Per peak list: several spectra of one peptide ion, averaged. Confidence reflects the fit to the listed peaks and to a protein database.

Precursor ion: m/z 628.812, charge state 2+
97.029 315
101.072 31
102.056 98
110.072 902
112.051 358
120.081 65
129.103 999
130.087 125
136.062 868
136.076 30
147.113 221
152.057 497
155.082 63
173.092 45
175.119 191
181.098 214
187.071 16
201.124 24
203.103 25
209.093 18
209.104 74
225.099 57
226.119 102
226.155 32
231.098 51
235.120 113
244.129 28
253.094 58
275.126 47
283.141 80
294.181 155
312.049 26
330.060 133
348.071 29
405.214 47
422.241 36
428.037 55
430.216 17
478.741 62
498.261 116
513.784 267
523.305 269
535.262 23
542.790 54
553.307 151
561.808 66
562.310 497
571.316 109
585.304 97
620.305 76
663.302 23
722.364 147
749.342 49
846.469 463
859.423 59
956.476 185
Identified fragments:
- y1, 147.113
- y2, 294.181
- y3, 422.241
- y4, 585.304
- y5, 722.364
- y6, 859.423
- y6²⁺, 430.216
- y7, 956.476
- y7²⁺, 478.741
- y8²⁺, 542.790
- b5, 535.262
- y1-H2O, 129.103
- y1-NH3, 130.087
- y3-NH3, 405.214
- b3-H2O, 283.141
- p-NH3²⁺, 620.305
- int PHHYQ, 663.302
- immonium Q, 101.072
- immonium H, 110.072
- immonium F, 120.081
- immonium Y, 136.076
Best match: GDKPHHYQFK - firm
Elemental formula: C58H81N17O15
Source protein: UPF0098 protein YbcL (ybcL, P77368)
Location: 133-142
Protein's organism: Escherichia coli
Residues whose order the peaks leave open: G1-D2

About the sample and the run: Organism(s): Escherichia coli. Fragmentation mode: HCD.